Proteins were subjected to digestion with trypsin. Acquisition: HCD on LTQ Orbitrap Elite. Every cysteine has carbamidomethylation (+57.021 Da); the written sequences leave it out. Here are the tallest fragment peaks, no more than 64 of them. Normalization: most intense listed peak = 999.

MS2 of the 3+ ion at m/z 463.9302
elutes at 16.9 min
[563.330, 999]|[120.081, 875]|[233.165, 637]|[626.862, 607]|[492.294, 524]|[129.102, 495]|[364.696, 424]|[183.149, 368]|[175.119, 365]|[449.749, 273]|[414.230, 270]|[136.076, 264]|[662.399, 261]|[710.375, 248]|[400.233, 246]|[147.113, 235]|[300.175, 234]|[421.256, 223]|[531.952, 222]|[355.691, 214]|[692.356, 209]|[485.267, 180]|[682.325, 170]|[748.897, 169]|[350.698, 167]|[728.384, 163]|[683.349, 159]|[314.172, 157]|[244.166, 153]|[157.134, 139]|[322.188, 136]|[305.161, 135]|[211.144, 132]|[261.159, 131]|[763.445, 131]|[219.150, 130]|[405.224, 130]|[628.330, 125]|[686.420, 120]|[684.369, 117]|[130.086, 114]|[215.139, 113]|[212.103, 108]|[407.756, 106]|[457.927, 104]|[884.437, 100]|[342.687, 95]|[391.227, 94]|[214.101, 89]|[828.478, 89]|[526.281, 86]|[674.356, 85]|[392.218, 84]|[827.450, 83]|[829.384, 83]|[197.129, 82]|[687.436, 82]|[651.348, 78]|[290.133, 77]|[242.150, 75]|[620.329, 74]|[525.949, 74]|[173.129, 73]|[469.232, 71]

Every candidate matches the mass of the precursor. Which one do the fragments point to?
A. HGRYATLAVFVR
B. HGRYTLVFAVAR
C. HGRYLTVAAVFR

Option: C; peptide: HGRYLTVAAVFR. b and y ions matched in the spectrum: 4 for A, 8 for B and 15 for C.

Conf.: 99%
Assignments: y5 = 563.330, immonium F = 120.081, y11^2 = 626.862, y4 = 492.294, b6^2 = 364.696, y1 = 175.119, b8^2 = 449.749, b7^2 = 414.230, immonium Y = 136.076, y6 = 662.399, b6-H2O = 710.375, y3 = 421.256, b6-H2O^2 = 355.691, b9^2 = 485.267, b6 = 728.384, b5^2 = 314.172, y2 = 322.188, y2-NH3 = 305.161, y7 = 763.445, b7-H2O^2 = 405.224, LT internal = 215.139, precursor-H2O^3 = 457.927, b7 = 827.450, LT-H2O internal = 197.129, VAA internal = 242.150